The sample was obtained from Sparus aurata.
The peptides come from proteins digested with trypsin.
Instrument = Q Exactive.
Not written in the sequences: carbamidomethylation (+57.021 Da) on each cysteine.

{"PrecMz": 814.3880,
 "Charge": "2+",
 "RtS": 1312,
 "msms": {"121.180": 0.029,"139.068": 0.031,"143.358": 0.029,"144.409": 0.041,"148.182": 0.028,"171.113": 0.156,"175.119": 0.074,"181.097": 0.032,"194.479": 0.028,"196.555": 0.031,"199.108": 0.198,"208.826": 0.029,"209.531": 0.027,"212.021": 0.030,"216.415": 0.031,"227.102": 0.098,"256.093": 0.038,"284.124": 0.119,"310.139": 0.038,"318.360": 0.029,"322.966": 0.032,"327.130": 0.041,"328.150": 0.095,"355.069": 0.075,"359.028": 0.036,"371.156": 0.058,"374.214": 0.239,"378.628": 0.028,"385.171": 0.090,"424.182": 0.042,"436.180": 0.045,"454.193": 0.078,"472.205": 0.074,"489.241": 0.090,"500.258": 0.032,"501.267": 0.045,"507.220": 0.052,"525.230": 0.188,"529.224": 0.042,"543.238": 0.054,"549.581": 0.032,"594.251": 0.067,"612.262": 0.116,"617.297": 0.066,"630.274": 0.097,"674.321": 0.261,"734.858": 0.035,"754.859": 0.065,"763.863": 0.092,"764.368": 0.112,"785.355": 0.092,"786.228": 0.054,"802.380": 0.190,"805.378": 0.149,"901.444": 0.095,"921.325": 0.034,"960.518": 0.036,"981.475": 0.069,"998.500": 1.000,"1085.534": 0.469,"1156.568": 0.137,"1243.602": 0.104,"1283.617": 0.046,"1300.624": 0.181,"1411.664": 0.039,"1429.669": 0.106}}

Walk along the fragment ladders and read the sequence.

The 2+ precursor ion, m/z 814.3880, has neutral mass 1626.761 Da.

Take water plus a proton (19.018) as the start and read the y series from the C-terminus:
y1 175.119: +156.101 = R
y? 374.214: +199.095 = a mass that would fit A + Q
y? 489.241: +115.027 = D
y? 617.297: +128.056 = Q
y? 674.321: +57.024 = G
y? 802.380: +128.059 = Q
y? 901.444: +99.064 = V
y? 998.500: +97.056 = P
y? 1085.534: +87.034 = S
y? 1156.568: +71.034 = A
y? 1243.602: +87.034 = S
y? 1300.624: +57.022 = G
y? 1429.669: +129.045 = E
Spacing between the final y ion and MH+: 198.10 = a mass that would fit P + T

b ions: N-terminus first, starting mass one proton (1.007):
b2 199.108: +198.101 = a mass that would fit P + T
b3 328.150: +129.042 = E
b4 385.171: +57.021 = G
b5 472.205: +87.034 = S
b6 543.238: +71.033 = A
b7 630.274: +87.036 = S

These singly charged ions give only part of the sequence: [gap 198.101]EGSASPVQGQD[gap 199.095]R.

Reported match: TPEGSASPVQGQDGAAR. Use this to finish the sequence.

TP weighs 198.100, for the gap of 198.101.
GAA weighs 199.096, for the gap of 199.095.
Its calculated mass is 1626.760 Da, and the precursor gives 1626.761.

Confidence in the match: 99%
Peak assignments: 171.11 a2 | 175.12 y1 | 181.10 b2-H2O | 199.11 b2 | 227.10 int PE | 284.12 int PEG | 310.14 b3-H2O | 328.15 b3 | 371.16 int PEGS | 374.21 y4 | 385.17 b4 | 454.19 b5-H2O | 472.21 b5 | 489.24 y5 | 525.23 b6-H2O | 529.22 int PEGSAS | 543.24 b6 | 612.26 b7-H2O | 617.30 y6 | 630.27 b7 | 674.32 y7 | 754.86 y16-H2O++ | 763.86 y16++ | 764.37 y16++ M+1 | 785.36 y8-NH3 | 802.38 y8 | 805.38 p-H2O++ | 901.44 y9 | 981.48 y10-NH3 | 998.50 y10 | 1085.53 y11 | 1156.57 y12 | 1243.60 y13 | 1300.62 y14 | 1411.66 y15-H2O | 1429.67 y15